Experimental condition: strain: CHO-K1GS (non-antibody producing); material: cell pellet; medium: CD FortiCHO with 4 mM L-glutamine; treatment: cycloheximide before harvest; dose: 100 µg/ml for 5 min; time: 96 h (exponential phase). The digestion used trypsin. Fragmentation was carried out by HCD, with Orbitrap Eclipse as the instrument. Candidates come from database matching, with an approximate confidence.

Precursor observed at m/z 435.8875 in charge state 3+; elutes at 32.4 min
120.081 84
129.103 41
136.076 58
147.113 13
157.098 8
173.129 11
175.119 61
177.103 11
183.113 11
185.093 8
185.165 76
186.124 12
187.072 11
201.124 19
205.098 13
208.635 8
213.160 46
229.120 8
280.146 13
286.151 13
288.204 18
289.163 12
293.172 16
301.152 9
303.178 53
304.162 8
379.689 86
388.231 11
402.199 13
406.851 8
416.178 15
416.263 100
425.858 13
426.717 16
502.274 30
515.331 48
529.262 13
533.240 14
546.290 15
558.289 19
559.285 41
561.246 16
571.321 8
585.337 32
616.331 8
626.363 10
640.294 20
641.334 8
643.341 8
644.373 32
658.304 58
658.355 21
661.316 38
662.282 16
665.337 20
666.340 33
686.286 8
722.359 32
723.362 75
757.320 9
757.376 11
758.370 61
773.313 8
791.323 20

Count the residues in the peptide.
It contains 11 residues.

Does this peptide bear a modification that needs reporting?
No, none to report.

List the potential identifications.
GKTDMEEVIQR (99%)

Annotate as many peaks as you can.
416.26  y3+
175.12  y1+
303.18  y2+
515.33  y4+
644.37  y5+
791.32  b7+
662.28  b6+
533.24  b5+
402.20  b4+
286.15  y2-NH3+
186.12  b2+
626.36  y5-H2O+
773.31  b7-H2O+
208.64  y3++
Looks chimeric with: FGYNVNR, charge 2, m/z 435.22; its peaks: b2+ 205.10, y2+ 289.16, y3+ 388.23, y4+ 502.27, y5+ 665.34, y6+ 722.36